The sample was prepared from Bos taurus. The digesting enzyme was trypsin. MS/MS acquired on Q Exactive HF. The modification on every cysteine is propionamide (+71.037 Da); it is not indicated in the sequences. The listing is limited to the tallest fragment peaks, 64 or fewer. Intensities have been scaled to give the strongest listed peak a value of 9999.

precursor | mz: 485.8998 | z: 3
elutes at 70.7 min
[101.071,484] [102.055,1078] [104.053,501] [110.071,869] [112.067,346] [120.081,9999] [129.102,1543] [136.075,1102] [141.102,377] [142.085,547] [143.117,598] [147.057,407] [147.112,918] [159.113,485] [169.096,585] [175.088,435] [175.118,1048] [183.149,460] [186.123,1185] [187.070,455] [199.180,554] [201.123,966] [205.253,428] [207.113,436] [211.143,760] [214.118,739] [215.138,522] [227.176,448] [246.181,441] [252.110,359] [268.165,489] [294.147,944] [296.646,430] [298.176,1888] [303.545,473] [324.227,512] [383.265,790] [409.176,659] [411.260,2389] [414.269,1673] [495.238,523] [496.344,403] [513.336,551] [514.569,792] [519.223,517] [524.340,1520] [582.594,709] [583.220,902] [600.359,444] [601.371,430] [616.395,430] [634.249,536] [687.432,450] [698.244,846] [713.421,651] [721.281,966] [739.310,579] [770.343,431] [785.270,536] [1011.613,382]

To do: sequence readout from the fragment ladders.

A neutral mass of 1454.678 Da follows from the precursor at m/z 485.8998 with charge 3+.

Reading the y ions from the C-terminus, with water plus a proton (19.018) as the start:
y1 147.112: +128.094 = K
y2 294.147: +147.035 = M(+15.99)
y3 409.176: +115.029 = D
y4 583.220: +174.044 = C(+71.04)
y5 698.244: +115.024 = D
y6 785.270: +87.026 = S
Remainder from the last y ion to MH+: 670.41 = an unassigned stretch

Reading the b ions from the N-terminus, with a proton (1.007) as the start:
b ion 298.176: +297.169 = an unassigned stretch
b ion 411.260: +113.084 = L/I
b ion 524.340: +113.080 = L/I

From b 524.340, y 785.270 and the neutral mass: 147.08 = F

Combined: <297.169>LLFSDCDM[Oxidation]K. These steps give only the mass of each gap. Each L may be isoleucine.

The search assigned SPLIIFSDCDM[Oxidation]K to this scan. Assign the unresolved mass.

The gap of 297.169 is SPL, calculated 297.169.
Whole peptide: calculated 1454.679 Da, measured 1454.678.

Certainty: 0.99
Peak labels: 104.053 = immonium M, 120.081 = immonium F, 129.102 = y1-H2O, 147.112 = y1, 183.149 = internal-PL-CO, 199.180 = internal-LI-CO, 211.143 = internal-PL, 227.176 = internal-LI, 294.147 = y2, 298.176 = b3, 324.227 = internal-PLI, 383.265 = a4, 409.176 = y3, 411.260 = b4, 496.344 = a5, 519.223 = y4-CH4SO, 524.340 = b5, 583.220 = y4, 634.249 = y5-CH4SO, 698.244 = y5, 721.281 = y6-CH4SO, 785.270 = y6